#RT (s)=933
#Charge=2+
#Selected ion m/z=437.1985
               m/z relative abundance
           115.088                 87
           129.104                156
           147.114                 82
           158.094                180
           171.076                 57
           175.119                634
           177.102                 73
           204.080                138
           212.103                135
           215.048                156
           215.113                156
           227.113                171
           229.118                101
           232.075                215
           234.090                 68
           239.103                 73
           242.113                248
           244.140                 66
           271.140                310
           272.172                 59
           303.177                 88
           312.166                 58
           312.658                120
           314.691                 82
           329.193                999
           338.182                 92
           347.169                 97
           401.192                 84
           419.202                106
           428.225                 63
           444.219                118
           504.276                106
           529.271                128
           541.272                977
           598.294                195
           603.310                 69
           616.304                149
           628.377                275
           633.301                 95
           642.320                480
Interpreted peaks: 175.119 is y_1 +R, 272.172 is y_2 +P, 329.193 is y_3 +G, 444.219 is y_4 +D, 541.272 is y_5 +P, 271.140 is y_5++, 642.320 is y_6 +T, 232.075 is b_2 +AC(cam), 158.094 is y_1-NH3, 312.166 is y_3-NH3, 312.658 is y_6-H2O++, 204.080 is a_2
Top hit: AC(cam)TPDGPR, confident
Chemical formula: C34H56N12O13S
Calculated monoisotopic mass: 872.3811 Da
Precursor mass error: +1.6 ppm
Explained intensity: 57%
Bonds covered: 6 of 7
Organism: Homo sapiens
Observed mass: 872.382 Da
Stretches of unproven order: A1-C2

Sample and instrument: Material from Homo sapiens was analysed. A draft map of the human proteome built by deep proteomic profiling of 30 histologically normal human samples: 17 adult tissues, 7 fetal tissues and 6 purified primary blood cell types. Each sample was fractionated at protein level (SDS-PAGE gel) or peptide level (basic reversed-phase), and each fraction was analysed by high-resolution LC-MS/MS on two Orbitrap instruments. The protein sample was treated with trypsin for digestion. The experiment used HCD for fragmentation.